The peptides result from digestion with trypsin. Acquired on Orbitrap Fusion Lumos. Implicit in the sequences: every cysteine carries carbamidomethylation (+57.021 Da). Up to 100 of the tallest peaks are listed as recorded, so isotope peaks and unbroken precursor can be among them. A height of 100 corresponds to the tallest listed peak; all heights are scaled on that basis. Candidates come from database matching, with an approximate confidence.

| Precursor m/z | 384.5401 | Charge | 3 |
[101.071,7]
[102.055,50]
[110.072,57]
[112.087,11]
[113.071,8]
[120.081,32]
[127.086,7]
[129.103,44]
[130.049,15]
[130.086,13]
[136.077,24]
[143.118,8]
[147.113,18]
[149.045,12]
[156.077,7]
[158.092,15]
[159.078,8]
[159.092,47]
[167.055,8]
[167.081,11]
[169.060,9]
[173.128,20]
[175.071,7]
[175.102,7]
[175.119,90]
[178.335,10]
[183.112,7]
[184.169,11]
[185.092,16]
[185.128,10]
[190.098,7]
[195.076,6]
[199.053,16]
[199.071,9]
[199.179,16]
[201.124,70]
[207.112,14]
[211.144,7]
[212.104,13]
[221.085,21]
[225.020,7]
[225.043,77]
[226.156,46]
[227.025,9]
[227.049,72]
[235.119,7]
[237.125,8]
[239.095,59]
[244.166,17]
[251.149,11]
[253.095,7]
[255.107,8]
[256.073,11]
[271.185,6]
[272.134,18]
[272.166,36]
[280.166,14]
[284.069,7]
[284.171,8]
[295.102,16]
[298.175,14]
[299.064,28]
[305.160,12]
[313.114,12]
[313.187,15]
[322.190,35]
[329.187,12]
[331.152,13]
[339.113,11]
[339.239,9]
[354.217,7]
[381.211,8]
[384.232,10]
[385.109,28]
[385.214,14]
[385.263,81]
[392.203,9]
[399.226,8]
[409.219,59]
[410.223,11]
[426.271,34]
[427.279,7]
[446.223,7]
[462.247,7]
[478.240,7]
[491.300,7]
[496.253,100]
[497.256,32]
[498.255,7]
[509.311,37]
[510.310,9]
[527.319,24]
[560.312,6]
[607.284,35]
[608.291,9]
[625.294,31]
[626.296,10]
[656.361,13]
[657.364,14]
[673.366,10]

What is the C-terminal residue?
R = arginine.

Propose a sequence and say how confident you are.
KPSLTESSFR (confidence 99%)

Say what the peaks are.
{"496.253": "y(4)", "175.119": "y(1)", "409.219": "y(3)", "102.055": "E immonium", "226.156": "b(2)", "509.311": "b(5)-H2O", "322.190": "y(2)", "607.284": "y(5)-H2O", "426.271": "b(4)", "497.256": "y(4) 13C", "120.081": "F immonium", "625.294": "y(5)", "527.319": "b(5)", "158.092": "y(1)-NH3", "313.187": "b(3)", "280.166": "PSL-H2O internal", "298.175": "PSL internal", "656.361": "b(6)", "305.160": "y(2)-NH3", "410.223": "y(3) 13C", "112.087": "R-NH3 immonium", "626.296": "y(5) 13C", "608.291": "y(5)-H2O 13C", "510.310": "b(5)-H2O 13C", "399.226": "PSLT internal", "478.240": "y(4)-H2O", "427.279": "b(4) 13C", "498.255": "y(4) 13C2"}